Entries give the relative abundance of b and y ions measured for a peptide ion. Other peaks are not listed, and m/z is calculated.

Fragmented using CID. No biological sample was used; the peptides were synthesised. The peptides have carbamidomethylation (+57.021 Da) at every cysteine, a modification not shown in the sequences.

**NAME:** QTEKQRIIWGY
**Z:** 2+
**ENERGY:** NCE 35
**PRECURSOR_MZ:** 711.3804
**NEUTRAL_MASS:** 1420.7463
230.114=0.02 b2+
239.103=0.02 y2+
359.156=0.02 b3+
386.209=0.02 b6++
425.182=0.40 y3+
442.751=0.11 b7++
468.259=0.04 y7++
487.251=0.04 b4+
499.293=0.09 b8++
532.306=0.10 y8++
538.266=0.10 y4+
592.333=0.29 b9++
596.827=0.08 y9++
615.310=0.02 b5+
620.844=1.00 b10++
647.351=0.18 y10++
651.350=0.09 y5+
771.411=0.05 b6+
807.451=0.16 y6+
884.495=0.15 b7+
935.510=0.21 y7+
997.579=0.50 b8+
1063.605=0.11 y8+
1192.647=0.08 y9+
1240.680=0.06 b10+
END

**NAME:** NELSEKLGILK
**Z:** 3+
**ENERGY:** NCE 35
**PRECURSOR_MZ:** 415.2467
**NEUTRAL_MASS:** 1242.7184
147.113=0.02 y1+
215.655=0.11 y4++
244.093=0.18 b2+
260.197=0.05 y2+
272.197=0.03 y5++
336.244=0.02 y6++
351.177=0.02 b6++
357.177=0.06 b3+
373.281=0.03 y3+
400.766=0.08 y7++
430.302=0.21 y4+
444.209=0.42 b4+
492.772=0.24 b9++
500.824=1.00 y9++
543.386=0.05 y5+
549.314=0.04 b10++
565.345=0.22 y10++
701.346=0.02 b6+
END

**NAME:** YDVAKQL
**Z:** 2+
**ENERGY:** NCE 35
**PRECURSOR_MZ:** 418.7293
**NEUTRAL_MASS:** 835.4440
132.102=0.05 y1+
260.160=0.05 y2+
279.098=0.79 b2+
279.684=0.10 y5++
353.182=0.08 b6++
378.166=0.27 b3+
388.255=0.15 y3+
449.203=0.08 b4+
459.293=0.56 y4+
558.361=1.00 y5+
577.298=0.06 b5+
673.388=0.13 y6+
705.357=0.22 b6+
END